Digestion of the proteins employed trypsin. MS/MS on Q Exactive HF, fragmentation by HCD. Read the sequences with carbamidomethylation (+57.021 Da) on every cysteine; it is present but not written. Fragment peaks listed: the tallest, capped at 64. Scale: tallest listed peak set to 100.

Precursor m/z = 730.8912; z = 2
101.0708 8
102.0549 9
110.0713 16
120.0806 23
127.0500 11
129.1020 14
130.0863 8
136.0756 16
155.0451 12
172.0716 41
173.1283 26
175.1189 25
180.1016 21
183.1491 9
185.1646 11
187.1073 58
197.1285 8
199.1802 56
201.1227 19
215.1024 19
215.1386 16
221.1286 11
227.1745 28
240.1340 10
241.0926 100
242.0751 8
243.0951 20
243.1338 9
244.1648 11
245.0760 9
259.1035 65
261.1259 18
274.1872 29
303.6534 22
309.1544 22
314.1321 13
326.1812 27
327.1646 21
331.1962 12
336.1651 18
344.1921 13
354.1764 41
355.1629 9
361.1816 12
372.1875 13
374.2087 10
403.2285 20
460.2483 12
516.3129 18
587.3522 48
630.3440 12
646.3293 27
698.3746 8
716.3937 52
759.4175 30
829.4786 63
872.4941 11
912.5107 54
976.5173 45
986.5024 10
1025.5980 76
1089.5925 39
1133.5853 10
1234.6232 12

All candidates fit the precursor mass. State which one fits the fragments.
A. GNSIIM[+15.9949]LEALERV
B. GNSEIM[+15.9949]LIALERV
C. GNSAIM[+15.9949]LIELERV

Select A (GNSIIM[+15.9949]LEALERV). The b and y ion matches total 11 for A, 6 for B and 5 for C.

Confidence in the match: 99%
Ion assignments:
y2+: 274.1872
y3+: 403.2285
y4+: 516.3129
y5+: 587.3522
y6+: 716.3937
y7+: 829.4786
y8+: 976.5173
y9+: 1089.5925
b2+: 172.0716
b3+: 259.1035
b4+: 372.1875
y8-CH4SO+: 912.5107
y9-CH4SO+: 1025.5980
b2-NH3+: 155.0451
b3-H2O+: 241.0926
b3-NH3+: 242.0751
b4-H2O+: 354.1764
b4-NH3+: 355.1629
a4+: 344.1921
int(SI-CO): 173.1283
int(II-CO): 199.1802
int(SI): 201.1227
int(LE-CO): 215.1386
int(II): 227.1745
int(LE): 243.1338
int(IM[+15.9949]): 261.1259
int(IIM[+15.9949]): 374.2087
imm. E: 102.0549